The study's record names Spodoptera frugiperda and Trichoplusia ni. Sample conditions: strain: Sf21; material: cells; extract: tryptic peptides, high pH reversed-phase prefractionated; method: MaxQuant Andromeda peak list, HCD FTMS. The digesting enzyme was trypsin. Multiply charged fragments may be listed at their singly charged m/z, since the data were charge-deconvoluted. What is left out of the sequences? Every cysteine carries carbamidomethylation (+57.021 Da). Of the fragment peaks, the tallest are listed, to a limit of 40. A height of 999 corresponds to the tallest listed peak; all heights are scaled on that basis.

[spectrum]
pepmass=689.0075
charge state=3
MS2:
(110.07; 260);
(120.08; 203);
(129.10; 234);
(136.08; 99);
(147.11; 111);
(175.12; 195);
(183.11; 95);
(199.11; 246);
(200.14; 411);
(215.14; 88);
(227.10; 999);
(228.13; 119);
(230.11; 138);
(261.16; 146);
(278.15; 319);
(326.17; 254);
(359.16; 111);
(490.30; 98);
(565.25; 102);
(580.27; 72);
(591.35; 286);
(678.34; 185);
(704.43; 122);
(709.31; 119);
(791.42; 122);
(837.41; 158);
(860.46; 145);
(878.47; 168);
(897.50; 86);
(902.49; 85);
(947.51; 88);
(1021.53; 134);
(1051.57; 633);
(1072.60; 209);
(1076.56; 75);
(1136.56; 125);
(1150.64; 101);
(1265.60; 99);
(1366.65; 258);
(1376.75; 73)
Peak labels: y1 175.12 | y4 580.27 | y5 709.31 | y6 837.41 | y8 1021.53 | y9 1136.56 | y10 1265.60 | y11 1366.65 | b2 228.13 | a2 200.14 | internal TQE 359.16 | immonium F 120.08
Peptide candidates: {"NLTQEITEDALKEEFER": 0.99}
Modified residues: none
Chemical formula: C88H141N23O34
Error: -0.2 ppm
Matched intensity: 26%
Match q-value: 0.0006
Order taken from the database: N1-L2, T3-I6, A10-L11, E14-E16